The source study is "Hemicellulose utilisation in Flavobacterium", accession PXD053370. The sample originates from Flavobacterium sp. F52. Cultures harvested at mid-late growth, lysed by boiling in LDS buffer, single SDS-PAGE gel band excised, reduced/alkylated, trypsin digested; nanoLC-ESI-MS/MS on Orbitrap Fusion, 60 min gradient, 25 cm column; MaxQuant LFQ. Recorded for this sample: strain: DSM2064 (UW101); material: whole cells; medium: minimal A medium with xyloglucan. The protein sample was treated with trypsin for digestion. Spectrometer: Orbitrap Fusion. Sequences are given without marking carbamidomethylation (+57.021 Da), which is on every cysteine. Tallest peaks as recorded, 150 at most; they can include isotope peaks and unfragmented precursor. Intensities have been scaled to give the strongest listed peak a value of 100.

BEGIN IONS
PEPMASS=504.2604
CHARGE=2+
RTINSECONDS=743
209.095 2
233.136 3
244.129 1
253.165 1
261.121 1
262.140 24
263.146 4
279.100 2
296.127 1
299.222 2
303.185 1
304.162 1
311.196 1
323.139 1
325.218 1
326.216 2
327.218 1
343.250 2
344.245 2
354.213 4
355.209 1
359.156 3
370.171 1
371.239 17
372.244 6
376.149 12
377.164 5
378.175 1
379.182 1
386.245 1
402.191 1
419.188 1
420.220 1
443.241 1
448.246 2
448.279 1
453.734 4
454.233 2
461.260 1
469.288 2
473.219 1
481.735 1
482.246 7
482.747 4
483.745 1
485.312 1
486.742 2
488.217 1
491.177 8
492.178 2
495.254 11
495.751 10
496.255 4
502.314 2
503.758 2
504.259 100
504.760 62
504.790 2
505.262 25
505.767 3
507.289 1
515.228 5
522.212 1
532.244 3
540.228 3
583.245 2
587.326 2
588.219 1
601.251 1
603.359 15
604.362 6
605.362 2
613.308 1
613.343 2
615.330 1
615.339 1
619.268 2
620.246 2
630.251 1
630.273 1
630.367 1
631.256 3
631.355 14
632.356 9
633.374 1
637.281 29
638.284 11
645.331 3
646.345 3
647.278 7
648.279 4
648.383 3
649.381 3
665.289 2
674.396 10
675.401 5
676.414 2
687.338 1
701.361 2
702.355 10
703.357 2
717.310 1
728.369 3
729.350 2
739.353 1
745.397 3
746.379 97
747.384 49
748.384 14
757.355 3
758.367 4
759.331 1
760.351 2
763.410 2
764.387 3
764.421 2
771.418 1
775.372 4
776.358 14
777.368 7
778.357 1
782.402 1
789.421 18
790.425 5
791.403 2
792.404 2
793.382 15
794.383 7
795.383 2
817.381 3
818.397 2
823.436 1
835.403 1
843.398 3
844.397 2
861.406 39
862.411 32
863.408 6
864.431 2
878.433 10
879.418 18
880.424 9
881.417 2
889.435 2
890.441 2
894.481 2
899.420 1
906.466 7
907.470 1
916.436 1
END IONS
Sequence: TLRPYDDK
Probability: 99%
Modified residues: none; Precursor mass error: -2.1 ppm; Intensity explained: 72%; Cleavages seen: 7 of 7; Precursor neutral mass: 1006.506 Da; Residues whose order the peaks leave open: none
Fragment ions:
mz,ion
262.140,y2
377.164,y3
540.228,y4
637.281,y5
793.382,y6
906.466,y7
453.734,y7++
371.239,b3
631.355,b5
746.379,b6
861.406,b7
244.129,y2-H2O
359.156,y3-H2O
522.212,y4-H2O
619.268,y5-H2O
775.372,y6-H2O
776.358,y6-NH3
889.435,y7-NH3
354.213,b3-NH3
613.343,b5-H2O
728.369,b6-H2O
729.350,b6-NH3
843.398,b7-H2O
603.359,a5
495.254,precursor-H2O++
504.259,precursor++
261.121,internal PY
376.149,internal PYD
491.177,internal PYDD
263.146,y2 isotope
372.244,b3 isotope
454.233,y7++ isotope
492.178,internal PYDD isotope
504.760,precursor++ isotope
505.262,precursor++ 2nd isotope
505.767,precursor++ 3rd isotope
604.362,a5 isotope
605.362,a5 2nd isotope
632.356,b5 isotope
638.284,y5 isotope
747.384,b6 isotope
748.384,b6 2nd isotope
777.368,y6-NH3 isotope
794.383,y6 isotope
795.383,y6 2nd isotope
844.397,b7-H2O isotope
862.411,b7 isotope
863.408,b7 2nd isotope
890.441,y7-NH3 isotope
907.470,y7 isotope